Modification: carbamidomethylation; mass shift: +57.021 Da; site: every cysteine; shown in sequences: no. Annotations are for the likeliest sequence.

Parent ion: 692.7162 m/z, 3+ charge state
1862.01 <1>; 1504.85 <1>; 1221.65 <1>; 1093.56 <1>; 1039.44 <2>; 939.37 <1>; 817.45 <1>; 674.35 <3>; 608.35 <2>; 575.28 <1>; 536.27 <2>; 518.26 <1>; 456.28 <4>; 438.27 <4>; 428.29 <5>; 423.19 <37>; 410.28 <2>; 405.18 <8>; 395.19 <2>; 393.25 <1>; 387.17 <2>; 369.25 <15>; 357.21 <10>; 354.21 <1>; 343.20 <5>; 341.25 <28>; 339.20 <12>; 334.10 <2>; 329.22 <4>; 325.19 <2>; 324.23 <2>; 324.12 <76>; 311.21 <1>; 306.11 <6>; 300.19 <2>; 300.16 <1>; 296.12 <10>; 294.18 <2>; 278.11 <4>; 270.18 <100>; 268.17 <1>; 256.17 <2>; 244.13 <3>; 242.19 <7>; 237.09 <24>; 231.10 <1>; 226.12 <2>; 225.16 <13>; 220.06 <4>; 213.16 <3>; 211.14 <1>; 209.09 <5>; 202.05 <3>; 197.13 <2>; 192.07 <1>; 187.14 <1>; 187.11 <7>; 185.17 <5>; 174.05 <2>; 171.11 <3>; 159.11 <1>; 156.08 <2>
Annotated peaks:
y1	156.08
y5	608.35
y9	1093.56
y10	1221.65
y13	1504.85
y14^2+	817.45
y16	1862.01
b2-H2O	197.13
a2	187.14
Top candidate: ITEVEGILKELENPQKVH (0.90)
Mods: none
From protein: CDK5RAP3 protein homolog (cdkr-3, Q9U2Y2)
Position in protein: 379-396
Species: Caenorhabditis elegans
Precursor neutral mass: 2075.127 Da

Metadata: Material from Caenorhabditis elegans was analysed. Experimental condition: strain: syp-4::ha(ie29); gfp::cosa-1(meIs8); genotype: HA-tagged SYP-4, GFP-tagged COSA-1; material: meiotic nuclei from germline; time: young adult (48 hours after L1); medium: peptone-enriched nematode growth medium with E. coli OP50; treatment: bait: anti-HA antibody (SYP-4::HA); extract: anti-HA immunoprecipitation, in-gel digestion. Proteins were digested with chymotrypsin.